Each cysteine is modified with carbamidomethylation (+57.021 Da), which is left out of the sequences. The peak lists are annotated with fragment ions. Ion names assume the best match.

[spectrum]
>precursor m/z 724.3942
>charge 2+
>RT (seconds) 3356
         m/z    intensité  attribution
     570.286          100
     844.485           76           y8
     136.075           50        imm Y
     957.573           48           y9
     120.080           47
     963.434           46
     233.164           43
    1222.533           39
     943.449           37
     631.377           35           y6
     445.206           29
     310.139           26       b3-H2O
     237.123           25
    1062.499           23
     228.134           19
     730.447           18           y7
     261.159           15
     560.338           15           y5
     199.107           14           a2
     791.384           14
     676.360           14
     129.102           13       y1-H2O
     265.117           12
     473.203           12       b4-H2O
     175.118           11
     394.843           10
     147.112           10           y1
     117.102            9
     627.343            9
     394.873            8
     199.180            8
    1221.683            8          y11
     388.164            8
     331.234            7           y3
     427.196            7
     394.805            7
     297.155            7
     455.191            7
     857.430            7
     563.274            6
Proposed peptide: EPTYINVATQLAK, probability 99%
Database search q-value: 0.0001
Protein: HEAT repeat protein (G4LVD2)
Neutral mass: 1446.774 Da
Stretches of unproven order: E1-P2, T3-Y4, T9-Q10, L11-A12
Probably mixed in: VQCVGDDIAWMR (2+), giving y1 (175.118); b2 (228.134); b3 (388.164); y4 (563.274); y5 (676.360); y6 (791.384); y8 (963.434); y9 (1062.499); y10 (1222.533)

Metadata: The analysed material came from Schistosoma mansoni. Experimental condition: material: esophageal fragment of adult worm; time: adult, 45 days after mouse infection. Proteins were cut into peptides with trypsin. Run on Q Exactive HF.